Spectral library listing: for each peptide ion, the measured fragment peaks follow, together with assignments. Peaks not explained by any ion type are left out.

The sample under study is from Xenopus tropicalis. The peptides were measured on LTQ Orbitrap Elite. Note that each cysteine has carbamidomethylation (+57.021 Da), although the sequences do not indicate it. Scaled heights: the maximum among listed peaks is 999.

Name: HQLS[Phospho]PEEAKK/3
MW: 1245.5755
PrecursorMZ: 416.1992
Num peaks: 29
102.055 172 E immonium
110.071 415 H immonium
129.102 999 y(1)-H2O
130.086 160 y(1)-NH3
147.112 253 y(1)
199.107 22 internal-PE-CO
200.139 135 internal-AK
227.103 20 internal-PE
229.141 110 y(4)-H2O 2+
249.097 95 b(2)-NH3
257.196 29 y(2)-H2O
266.124 259 b(2)
273.144 88 b(5)-H3PO4 2+
275.206 81 y(2)
311.171 49 internal-EAK-H2O
329.182 24 internal-EAK
337.665 59 b(6)-H3PO4 2+
346.244 141 y(3)
351.192 71 y(6) 2+
361.197 46 b(3)-H2O
379.209 23 b(3)
383.539 58 precursor-H3PO4 3+
448.229 216 b(4)-H3PO4
457.277 143 y(4)-H2O
458.222 21 internal-EEAK
475.286 296 y(4)
586.318 204 y(5)-H2O
604.329 160 y(5)
674.323 69 b(6)-H3PO4
Certainty: near certain